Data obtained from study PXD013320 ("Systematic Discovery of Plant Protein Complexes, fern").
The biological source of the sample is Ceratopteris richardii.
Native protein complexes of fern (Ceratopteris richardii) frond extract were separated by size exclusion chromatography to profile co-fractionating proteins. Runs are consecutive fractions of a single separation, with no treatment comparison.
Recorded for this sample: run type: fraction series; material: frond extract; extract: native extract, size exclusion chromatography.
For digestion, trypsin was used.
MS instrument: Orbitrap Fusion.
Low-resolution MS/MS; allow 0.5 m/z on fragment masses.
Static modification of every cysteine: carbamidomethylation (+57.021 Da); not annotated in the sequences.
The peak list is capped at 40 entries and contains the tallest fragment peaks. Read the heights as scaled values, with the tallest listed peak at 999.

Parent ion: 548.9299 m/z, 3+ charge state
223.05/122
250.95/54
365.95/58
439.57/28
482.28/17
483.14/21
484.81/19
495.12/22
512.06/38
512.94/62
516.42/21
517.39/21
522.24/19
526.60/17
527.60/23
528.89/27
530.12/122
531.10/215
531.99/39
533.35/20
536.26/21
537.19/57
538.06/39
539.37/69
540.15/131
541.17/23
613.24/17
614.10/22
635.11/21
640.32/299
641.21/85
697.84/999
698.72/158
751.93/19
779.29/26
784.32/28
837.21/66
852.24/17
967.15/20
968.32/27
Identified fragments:
512.06,y4
640.32,y11^2
697.84,y12^2 +D
779.29,y13^2 +Y
250.95,b2 +SY
365.95,b3 +D
495.12,y4-NH3
223.05,a2
Interpretation: SYDPDEVVDIHVEK, 0.75